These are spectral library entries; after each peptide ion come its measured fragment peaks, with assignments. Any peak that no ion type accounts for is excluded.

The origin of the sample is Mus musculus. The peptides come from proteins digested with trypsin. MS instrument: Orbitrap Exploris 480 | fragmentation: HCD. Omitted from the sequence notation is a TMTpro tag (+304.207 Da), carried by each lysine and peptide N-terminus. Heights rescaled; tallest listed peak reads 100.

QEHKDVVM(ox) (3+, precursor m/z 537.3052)
166.054 82.8 "y1";
201.125 25.0 "y2-CH4SO";
265.124 34.2 "y2";
305.215 37.4 "cleaved tag";
350.195 54.8 "b3 2+";
433.277 43.7 "b1";
515.971 9.9 "parent-CH4SO 3+";
534.327 18.6 "a2";
562.322 100.0 "b2";
566.348 14.7 "b4 2+";
623.861 75.8 "b5 2+";
647.410 9.9 "int. KDV";
671.385 9.7 "a3";
673.395 15.1 "b6 2+";
685.403 14.5 "int. HKD";
699.383 21.8 "b3";
814.446 9.1 "int. EHKD"
Reliability: confident, 99%

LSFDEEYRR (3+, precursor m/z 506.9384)
120.081 95.2 "Imm-F";
136.077 31.2 "Imm-Y";
158.093 8.1 "y1-NH3";
175.120 100.0 "y1";
247.647 41.9 "y3 2+";
305.216 19.3 "cleaved tag";
312.169 15.8 "y4 2+";
314.195 10.6 "y2-NH3";
367.685 12.2 "y5-H2O 2+";
376.690 77.3 "y5 2+";
390.306 10.1 "a1";
418.301 37.5 "b1";
477.260 32.5 "y3-NH3";
487.323 14.9 "b2-H2O";
494.288 11.1 "y3";
505.334 47.3 "b2";
551.255 14.6 "y8 2+";
578.260 8.3 "int. EEYR";
606.303 16.8 "y4-NH3";
623.330 10.7 "y4";
652.403 11.5 "b3";
735.346 25.3 "y5-NH3";
752.373 20.8 "y5";
767.431 28.7 "b4";
850.374 29.0 "y6-NH3";
997.449 11.1 "y7-NH3";
1084.476 52.1 "y8-NH3";
1101.501 12.5 "y8";
1102.504 13.1 "y8 M+1"
Reliability: confident, 99%

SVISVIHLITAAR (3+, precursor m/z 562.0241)
158.093 7.7 "y1-NH3";
175.120 27.8 "y1";
223.157 16.0 "int. IH-CO";
229.131 5.9 "y2-NH3";
246.158 5.5 "y2";
251.152 24.0 "int. IH";
300.169 4.7 "y3-NH3";
305.216 9.4 "cleaved tag";
317.196 5.2 "y3";
350.221 4.1 "int. VIH";
364.237 7.3 "int. IHL";
391.240 18.3 "y7 2+";
392.249 13.0 "b1";
401.218 4.2 "y4-NH3";
418.244 19.6 "y4";
463.323 6.3 "a2";
473.308 9.4 "b2-H2O";
491.318 100.0 "b2";
520.828 8.8 "b7 2+";
531.328 59.7 "y5";
540.834 4.0 "y10 2+";
604.403 28.4 "b3";
644.413 79.2 "y6";
673.425 43.0 "b4-H2O";
691.436 60.2 "b4";
762.510 8.3 "a5";
764.444 4.4 "y7-NH3";
772.493 28.2 "b5-H2O";
781.472 66.0 "y7";
790.505 45.5 "b5";
894.558 19.2 "y8";
903.590 37.1 "b6";
993.629 7.1 "y9";
1080.660 16.8 "y10";
1193.744 9.7 "y11"
Reliability: confident, 99%

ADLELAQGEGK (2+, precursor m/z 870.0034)
305.216 26.3 "cleaved tag";
348.259 9.5 "a1";
376.254 19.3 "b1";
451.323 22.6 "y1";
491.282 67.1 "b2";
508.346 45.1 "y2";
604.368 25.5 "b3";
637.389 11.6 "y3";
694.412 59.8 "y4";
705.415 11.5 "a4";
733.410 100.0 "b4";
804.461 5.8 "y5-H2O";
805.443 15.1 "y5-NH3";
818.498 11.0 "a5";
822.470 28.0 "y5";
846.495 57.5 "b5";
860.994 10.8 "parent-H2O 2+";
893.509 47.6 "y6";
917.534 44.5 "b6";
1006.591 30.7 "y7";
1045.593 28.5 "b7";
1102.613 11.4 "b8";
1135.632 13.1 "y8";
1231.657 17.5 "b9";
1248.723 14.8 "y9";
1363.755 7.3 "y10";
1364.754 7.7 "y10 M+1"
Reliability: confident, 99%

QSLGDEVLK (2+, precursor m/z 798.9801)
305.216 62.8 "cleaved tag";
405.281 18.9 "a1";
433.276 70.4 "b1";
451.323 100.0 "y1";
520.309 55.7 "b2";
564.407 43.8 "y2";
605.399 14.0 "a3";
633.392 35.0 "b3";
663.476 30.5 "y3";
690.418 17.9 "b4";
792.521 46.0 "y4";
805.442 88.0 "b5";
934.486 76.9 "b6";
946.563 13.8 "y6-H2O";
964.572 36.6 "y6";
1005.557 11.8 "a7";
1033.554 72.5 "b7";
1077.657 16.1 "y7";
1146.641 46.2 "b8";
1164.687 33.7 "y8"
Reliability: confident, 99%